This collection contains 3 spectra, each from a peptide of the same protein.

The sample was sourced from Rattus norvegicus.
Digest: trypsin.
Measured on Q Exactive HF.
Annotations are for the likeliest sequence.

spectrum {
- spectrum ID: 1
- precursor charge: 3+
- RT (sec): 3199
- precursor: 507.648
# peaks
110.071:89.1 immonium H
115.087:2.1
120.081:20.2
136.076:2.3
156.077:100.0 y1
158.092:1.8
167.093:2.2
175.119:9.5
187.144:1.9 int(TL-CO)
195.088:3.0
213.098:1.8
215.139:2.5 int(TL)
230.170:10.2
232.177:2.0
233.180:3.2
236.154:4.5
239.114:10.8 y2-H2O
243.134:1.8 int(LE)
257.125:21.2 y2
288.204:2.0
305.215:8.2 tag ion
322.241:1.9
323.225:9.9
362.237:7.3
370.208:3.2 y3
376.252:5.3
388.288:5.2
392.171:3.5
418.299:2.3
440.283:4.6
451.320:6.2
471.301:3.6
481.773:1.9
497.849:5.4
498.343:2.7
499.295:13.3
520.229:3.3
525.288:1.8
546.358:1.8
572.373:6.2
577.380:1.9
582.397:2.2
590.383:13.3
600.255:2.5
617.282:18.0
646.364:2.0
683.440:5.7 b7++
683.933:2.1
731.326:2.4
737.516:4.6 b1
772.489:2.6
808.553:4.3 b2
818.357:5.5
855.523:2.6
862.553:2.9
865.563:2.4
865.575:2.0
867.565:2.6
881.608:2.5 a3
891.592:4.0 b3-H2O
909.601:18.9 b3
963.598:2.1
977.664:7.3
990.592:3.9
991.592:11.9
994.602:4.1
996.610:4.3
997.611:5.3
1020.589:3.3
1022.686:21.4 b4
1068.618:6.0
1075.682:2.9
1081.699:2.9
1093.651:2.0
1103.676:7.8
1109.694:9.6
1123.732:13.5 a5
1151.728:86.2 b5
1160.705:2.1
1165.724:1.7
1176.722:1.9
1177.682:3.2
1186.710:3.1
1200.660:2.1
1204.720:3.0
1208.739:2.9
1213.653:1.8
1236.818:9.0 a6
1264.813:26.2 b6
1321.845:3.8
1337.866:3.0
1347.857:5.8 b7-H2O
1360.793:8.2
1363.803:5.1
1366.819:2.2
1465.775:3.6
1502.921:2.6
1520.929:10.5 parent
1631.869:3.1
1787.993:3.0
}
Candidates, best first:
  (tmtpro)-K(tmtpro)ATLELTH (99%)

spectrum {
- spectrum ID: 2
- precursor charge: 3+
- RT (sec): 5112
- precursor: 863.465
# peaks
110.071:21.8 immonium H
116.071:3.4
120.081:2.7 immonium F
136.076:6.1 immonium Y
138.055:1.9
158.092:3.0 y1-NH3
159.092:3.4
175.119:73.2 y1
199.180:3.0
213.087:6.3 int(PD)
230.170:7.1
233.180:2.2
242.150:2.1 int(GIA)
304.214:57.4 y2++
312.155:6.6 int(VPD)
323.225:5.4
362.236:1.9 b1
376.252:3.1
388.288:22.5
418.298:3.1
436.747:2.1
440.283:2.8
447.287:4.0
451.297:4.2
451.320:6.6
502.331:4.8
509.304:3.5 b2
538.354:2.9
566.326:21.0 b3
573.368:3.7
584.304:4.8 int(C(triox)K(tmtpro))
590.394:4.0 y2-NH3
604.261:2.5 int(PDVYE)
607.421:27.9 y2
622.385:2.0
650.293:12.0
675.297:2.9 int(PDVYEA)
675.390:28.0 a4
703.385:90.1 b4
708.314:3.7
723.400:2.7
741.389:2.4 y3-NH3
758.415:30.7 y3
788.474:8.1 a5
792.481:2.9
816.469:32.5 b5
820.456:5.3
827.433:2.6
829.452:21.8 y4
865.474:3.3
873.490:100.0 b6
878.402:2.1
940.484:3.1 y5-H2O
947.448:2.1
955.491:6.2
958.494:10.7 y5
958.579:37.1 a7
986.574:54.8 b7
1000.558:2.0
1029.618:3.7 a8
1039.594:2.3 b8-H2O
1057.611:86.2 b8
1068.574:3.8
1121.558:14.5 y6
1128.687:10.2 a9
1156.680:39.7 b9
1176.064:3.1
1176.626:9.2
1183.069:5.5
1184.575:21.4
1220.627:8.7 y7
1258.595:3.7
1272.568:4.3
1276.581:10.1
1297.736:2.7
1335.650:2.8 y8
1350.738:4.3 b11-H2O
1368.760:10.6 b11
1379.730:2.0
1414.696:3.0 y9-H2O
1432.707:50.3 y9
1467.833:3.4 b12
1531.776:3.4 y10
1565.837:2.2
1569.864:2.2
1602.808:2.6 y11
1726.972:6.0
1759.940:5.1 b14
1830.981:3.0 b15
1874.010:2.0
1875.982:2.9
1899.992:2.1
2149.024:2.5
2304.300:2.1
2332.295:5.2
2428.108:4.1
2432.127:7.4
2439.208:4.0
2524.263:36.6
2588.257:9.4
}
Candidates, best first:
  (tmtpro)-GFGHIGIAVPDVYEAC(triox)K(tmtpro)R (90%)

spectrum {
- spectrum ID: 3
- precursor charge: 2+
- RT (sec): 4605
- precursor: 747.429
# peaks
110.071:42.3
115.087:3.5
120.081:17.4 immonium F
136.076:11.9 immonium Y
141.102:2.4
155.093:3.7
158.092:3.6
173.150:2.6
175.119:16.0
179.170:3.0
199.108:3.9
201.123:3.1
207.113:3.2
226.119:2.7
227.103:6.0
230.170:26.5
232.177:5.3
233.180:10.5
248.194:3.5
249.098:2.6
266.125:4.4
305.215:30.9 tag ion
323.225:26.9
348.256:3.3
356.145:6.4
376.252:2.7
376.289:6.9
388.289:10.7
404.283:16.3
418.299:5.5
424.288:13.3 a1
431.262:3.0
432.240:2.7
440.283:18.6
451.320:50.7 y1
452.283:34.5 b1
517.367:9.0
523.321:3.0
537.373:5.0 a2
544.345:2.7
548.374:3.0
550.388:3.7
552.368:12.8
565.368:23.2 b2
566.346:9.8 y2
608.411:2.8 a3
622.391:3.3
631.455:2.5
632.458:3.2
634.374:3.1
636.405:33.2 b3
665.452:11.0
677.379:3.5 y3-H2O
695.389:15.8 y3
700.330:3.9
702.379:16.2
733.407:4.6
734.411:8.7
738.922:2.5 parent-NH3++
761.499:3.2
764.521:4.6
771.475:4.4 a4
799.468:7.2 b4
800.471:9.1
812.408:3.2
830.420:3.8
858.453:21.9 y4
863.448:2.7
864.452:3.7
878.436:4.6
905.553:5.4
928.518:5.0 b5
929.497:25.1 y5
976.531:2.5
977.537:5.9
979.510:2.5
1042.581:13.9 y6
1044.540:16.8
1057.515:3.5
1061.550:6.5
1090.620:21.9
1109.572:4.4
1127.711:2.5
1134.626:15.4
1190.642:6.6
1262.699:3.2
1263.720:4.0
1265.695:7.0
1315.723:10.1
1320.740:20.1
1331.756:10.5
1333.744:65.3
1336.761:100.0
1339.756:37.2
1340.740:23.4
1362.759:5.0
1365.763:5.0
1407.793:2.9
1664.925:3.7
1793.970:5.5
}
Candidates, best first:
  (tmtpro)-FLAYEDK(tmtpro) (99%)

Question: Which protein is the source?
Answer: Lactoylglutathione lyase (Glo1, Q6P7Q4).

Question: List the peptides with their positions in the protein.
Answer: FLAYEDK (72-78), KATLELTH (96-103), GFGHIGIAVPDVYEACKR (124-141).

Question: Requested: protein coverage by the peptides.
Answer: Together they cover 33 out of 184 residues (18%).